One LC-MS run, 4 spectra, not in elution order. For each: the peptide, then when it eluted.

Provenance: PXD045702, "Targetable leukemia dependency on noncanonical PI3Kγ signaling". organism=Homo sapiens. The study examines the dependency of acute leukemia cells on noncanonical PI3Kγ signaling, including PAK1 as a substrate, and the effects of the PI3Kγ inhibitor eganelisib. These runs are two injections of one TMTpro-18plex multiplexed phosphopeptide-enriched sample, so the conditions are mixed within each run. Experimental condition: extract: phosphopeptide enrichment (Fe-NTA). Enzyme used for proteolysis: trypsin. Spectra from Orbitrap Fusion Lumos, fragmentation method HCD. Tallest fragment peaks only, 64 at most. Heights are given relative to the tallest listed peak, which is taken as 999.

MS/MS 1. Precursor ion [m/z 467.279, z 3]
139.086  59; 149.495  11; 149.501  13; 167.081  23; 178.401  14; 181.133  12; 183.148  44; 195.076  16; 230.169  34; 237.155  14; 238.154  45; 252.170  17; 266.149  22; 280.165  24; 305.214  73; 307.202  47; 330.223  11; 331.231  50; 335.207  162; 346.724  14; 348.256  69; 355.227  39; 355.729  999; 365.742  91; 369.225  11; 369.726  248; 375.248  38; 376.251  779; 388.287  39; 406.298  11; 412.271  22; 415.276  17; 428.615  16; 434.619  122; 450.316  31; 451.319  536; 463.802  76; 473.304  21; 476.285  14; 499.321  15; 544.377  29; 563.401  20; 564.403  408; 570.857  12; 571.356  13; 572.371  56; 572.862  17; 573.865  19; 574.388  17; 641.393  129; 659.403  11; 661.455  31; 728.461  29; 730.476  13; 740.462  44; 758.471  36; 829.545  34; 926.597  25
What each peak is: 451.319 is y1 | 564.403 is y2 | 661.455 is y3 | 331.231 is y3++ | 376.251 is b1 | 473.304 is b2 | 572.371 is b3 | 730.476 is y4-H3PO4 | 365.742 is y4-H3PO4++ | 829.545 is y5-H3PO4 | 415.276 is y5-H3PO4++ | 926.597 is y6-H3PO4 | 463.802 is y6-H3PO4++ | 641.393 is b4-H3PO4 | 348.256 is a1 | 544.377 is a3 | 434.619 is precursor-H3PO4+++ | 305.214 is cleaved tag
Suggested sequence: [TMTpro]-APVS[Phospho]PLK[TMTpro], 0.99
RT: 46.0 min

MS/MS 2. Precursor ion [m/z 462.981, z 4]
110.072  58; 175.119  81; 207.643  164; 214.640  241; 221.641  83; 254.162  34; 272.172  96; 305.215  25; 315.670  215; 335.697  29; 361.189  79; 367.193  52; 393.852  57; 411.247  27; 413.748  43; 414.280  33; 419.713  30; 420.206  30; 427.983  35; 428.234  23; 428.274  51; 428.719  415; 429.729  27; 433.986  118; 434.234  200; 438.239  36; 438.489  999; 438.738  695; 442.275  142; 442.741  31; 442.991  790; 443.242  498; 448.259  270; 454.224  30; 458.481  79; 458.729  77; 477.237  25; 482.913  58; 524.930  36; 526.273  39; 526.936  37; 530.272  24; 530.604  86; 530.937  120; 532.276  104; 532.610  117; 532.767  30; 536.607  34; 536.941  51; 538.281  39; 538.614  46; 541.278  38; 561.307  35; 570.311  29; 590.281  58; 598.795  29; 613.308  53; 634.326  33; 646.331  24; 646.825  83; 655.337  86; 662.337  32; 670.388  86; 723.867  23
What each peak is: 175.119 is y1 | 272.172 is y2 | 428.274 is y3 | 214.640 is y3++ | 315.670 is y5++ | 428.719 is y7++ | 393.852 is y9+++ | 442.275 is b1 | 221.641 is b1++ | 670.388 is b3 | 335.697 is b3++ | 413.748 is b4++ | 254.162 is y2-H2O | 411.247 is y3-NH3 | 526.273 is y4-NH3 | 613.308 is y5-NH3 | 419.713 is y7-H2O++ | 420.206 is y7-NH3++ | 541.278 is y9-H3PO4++ | 598.795 is y10-H3PO4++ | 655.337 is y11-H3PO4++ | 448.259 is b5-H3PO4++ | 561.307 is b7-H3PO4++ | 662.337 is b9-H3PO4++ | 414.280 is a1 | 438.489 is precursor-H3PO4++++ | 458.481 is precursor-H2O++++ | 458.729 is precursor-NH3++++ | 110.072 is immonium H | 305.215 is cleaved tag | 438.738 is precursor-H3PO4++++ isotope
Suggested sequence: [TMTpro]-HLDRS[Phospho]PESDRPR, 0.99
RT: 12.0 min

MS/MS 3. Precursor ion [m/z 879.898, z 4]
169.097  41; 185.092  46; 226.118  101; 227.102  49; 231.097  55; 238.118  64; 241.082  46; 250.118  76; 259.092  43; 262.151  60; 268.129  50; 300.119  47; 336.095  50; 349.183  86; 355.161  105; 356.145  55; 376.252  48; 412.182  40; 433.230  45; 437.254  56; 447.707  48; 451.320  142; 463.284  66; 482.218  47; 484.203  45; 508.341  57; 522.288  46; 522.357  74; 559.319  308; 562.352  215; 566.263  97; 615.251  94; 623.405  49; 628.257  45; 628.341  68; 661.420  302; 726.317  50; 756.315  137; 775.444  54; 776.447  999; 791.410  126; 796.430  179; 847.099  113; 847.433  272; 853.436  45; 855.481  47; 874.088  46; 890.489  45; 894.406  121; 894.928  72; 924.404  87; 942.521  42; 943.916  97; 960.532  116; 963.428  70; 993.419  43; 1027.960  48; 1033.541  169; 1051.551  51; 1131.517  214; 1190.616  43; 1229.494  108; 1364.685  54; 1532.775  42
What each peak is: 262.151 is y2 | 349.183 is y3 | 559.319 is y5 | 726.317 is y6 | 894.406 is y8 | 447.707 is y8++ | 1229.494 is y11 | 615.251 is y11++ | 376.252 is b1 | 463.284 is b2 | 562.352 is b3 | 661.420 is b4 | 776.447 is b5 | 960.532 is b7 | 1190.616 is b9 | 1364.685 is b11 | 1532.775 is b13 | 628.341 is y6-H3PO4 | 796.430 is y8-H3PO4 | 963.428 is y9-H3PO4 | 482.218 is y9-H3PO4++ | 1131.517 is y11-H3PO4 | 566.263 is y11-H3PO4++ | 943.916 is y18-H3PO4++ | 1027.960 is y20-H3PO4++ | 855.481 is b6-H2O | 942.521 is b7-H2O | 169.097 is int PA | 185.092 is int PS | 226.118 is int PQ | 231.097 is int TE | 300.119 is int DPS | 336.095 is int PAS[Phospho] | 355.161 is int PQE | 412.182 is int PQEG | 628.257 is int PQEGSE
Suggested sequence: [TMTpro]-ASVVDPSTESSPAPQEGSEQPAS[Phospho]PAS[Phospho]PLSSR, 0.99
RT: 48.2 min

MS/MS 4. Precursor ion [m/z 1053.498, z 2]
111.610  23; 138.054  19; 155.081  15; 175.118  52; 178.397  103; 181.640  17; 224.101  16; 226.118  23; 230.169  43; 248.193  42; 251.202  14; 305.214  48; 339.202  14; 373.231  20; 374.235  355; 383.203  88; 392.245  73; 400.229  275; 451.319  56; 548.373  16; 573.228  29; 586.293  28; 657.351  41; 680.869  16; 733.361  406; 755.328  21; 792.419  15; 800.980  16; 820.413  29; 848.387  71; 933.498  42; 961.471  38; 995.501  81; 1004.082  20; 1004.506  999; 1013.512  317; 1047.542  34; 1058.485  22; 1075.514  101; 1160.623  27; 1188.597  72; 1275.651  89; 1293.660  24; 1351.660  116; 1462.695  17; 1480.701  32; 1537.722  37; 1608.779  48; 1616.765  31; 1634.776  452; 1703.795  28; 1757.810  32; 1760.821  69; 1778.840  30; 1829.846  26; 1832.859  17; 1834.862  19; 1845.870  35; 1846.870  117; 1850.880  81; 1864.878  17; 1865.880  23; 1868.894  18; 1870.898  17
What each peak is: 175.118 is y1 | 400.229 is y4 | 586.293 is y6 | 733.361 is y7 | 848.387 is y8 | 961.471 is y9 | 1075.514 is y10 | 1188.597 is y11 | 1351.660 is y12 | 1480.701 is y13 | 1537.722 is y14 | 1634.776 is y15 | 755.328 is b4 | 383.203 is y4-NH3 | 1058.485 is y10-NH3 | 1462.695 is y13-H2O | 1616.765 is y15-H2O | 657.351 is b4-H3PO4 | 820.413 is b5-H3PO4 | 933.498 is b6-H3PO4 | 1047.542 is b7-H3PO4 | 1160.623 is b8-H3PO4 | 1275.651 is b9-H3PO4 | 1608.779 is b12-H3PO4 | 1004.506 is precursor-H3PO4++ | 155.081 is int PG | 226.118 is int PGA | 305.214 is cleaved tag
Suggested sequence: [TMTpro]-S[Phospho]PGEYINIDFGEPGAR, 0.99
RT: 86.1 min